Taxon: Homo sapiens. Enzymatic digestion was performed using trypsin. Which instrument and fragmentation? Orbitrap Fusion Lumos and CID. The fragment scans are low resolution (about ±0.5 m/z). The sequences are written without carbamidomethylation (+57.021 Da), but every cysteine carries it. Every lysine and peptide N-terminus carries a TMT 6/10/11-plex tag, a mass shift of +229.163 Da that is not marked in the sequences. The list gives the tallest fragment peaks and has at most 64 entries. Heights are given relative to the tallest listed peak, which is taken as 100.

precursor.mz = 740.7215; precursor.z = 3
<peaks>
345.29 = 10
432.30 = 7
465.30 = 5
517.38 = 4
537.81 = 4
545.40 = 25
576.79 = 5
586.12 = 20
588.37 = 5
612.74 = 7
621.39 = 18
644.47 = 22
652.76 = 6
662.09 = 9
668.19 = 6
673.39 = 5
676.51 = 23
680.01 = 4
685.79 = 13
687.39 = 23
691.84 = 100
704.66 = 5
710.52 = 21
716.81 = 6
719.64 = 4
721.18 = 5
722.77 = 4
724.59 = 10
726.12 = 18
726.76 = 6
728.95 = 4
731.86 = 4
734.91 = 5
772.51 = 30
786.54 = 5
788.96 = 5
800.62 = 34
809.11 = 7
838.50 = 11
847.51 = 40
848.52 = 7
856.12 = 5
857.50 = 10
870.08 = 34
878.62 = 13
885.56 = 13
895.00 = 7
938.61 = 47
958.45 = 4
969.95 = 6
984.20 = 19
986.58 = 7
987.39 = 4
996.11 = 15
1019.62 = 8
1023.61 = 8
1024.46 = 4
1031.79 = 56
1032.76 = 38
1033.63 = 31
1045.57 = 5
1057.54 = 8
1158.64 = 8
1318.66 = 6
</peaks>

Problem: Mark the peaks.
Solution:
- y4, 465.30
- y5 +R, 621.39
- y7 +PE, 847.51
- y9++ +AR, 537.81
- y10++ +T, 588.37
- y13++ +QLC, 788.96
- y14++ +V, 838.50
- y15++ +I, 895.00
- y16++ +S, 938.61
- b1 +D, 345.29
- b2 +S, 432.30
- b3 +I, 545.40
- b4 +V, 644.47
- b5 +Q, 772.51
- b6 +L, 885.56
- b7 +C, 1045.57
- b10++ +TAR, 687.39
- b12++ +PE, 800.62
- b13++ +R, 878.62
- b13+++, 586.12
- b15+++ +PM, 662.09
- b16+++ +A, 685.79
- y8-NH3, 986.58
- y10-NH3, 1158.64
- y11-NH3, 1318.66
- a3, 517.38
- y7 isotope, 848.52
- y8-NH3 isotope, 987.39

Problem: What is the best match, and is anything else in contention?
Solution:
1. DSIVQLCTARPERPMAF | firm

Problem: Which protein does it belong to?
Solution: cAMP-dependent protein kinase type I-alpha regulatory subunit (PRKAR1A, P10644), residues 33 to 49.

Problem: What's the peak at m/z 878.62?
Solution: The peak at m/z 878.62 comes from b13++, that is, the first 13 residues (DSIVQLCTARPER), charge 2+.

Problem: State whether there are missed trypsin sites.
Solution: It has none.

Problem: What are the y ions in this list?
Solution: y4, y5, y7, y9, y10, y13, y14, y15 and y16.